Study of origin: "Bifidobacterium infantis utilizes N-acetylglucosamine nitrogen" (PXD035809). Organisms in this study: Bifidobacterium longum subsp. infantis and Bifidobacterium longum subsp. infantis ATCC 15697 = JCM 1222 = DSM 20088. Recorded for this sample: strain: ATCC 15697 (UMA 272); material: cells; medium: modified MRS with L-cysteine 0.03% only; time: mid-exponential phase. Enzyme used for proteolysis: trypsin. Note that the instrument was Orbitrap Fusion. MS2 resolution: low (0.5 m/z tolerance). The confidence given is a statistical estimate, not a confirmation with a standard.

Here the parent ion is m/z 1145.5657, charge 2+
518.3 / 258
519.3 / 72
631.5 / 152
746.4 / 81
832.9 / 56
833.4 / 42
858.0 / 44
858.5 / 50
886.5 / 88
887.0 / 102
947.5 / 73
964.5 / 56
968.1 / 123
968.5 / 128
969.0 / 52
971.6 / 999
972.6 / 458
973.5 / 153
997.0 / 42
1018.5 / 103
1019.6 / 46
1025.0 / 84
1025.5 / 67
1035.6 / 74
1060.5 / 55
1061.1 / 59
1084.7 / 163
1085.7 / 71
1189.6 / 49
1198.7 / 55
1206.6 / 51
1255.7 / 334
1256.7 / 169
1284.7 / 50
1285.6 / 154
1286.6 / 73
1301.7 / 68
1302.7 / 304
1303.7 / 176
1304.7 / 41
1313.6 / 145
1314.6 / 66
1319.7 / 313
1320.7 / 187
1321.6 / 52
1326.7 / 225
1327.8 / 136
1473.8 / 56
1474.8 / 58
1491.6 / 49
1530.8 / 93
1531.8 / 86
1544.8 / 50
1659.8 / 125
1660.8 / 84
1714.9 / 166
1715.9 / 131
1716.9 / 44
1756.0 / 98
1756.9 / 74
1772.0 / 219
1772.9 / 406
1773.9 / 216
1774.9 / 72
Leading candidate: GLANYGPSGFAGNLPQDIGWQK, probability 99%
PTMs: none
Monoisotopic mass: 2289.1178 Da
Bonds covered: 15 of 21
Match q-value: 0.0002
From protein: Extracellular solute-binding protein, family 5 (Blon_2419, B7GP78)
Position in protein: 556-577
Measured neutral mass: 2289.117 Da
Matched peaks: 518.3 y4 | 519.3 b5 | 631.5 y5 | 746.4 y6 | 858.0 y16^2+ | 886.5 y17^2+ | 947.5 b10-NH3 | 964.5 b10 | 968.1 y18^2+ | 971.6 y8 | 972.6 y8 M+1 | 1018.5 b11-NH3 | 1019.6 b11-NH3 M+1 | 1025.0 y19^2+ | 1035.6 b11 | 1060.5 y20^2+ | 1084.7 y9 | 1085.7 y9 M+1 | 1189.6 b13-NH3 | 1198.7 y10 | 1206.6 b13 | 1255.7 y11 | 1256.7 y11 M+1 | 1301.7 b14-H2O | 1302.7 b14-NH3 | 1303.7 b14-NH3 M+1 | 1319.7 b14 | 1320.7 b14 M+1 | 1326.7 y12 | 1327.8 y12 M+1 | 1473.8 y13 | 1474.8 y13 M+1 | 1530.8 y14 | 1531.8 y14 M+1 | 1544.8 b16 | 1659.8 b17 | 1660.8 b17 M+1 | 1714.9 y16 | 1715.9 y16 M+1 | 1756.0 b18-NH3 | 1756.9 b18-NH3 M+1 | 1772.0 y17 | 1772.9 b18 | 1773.9 b18 M+1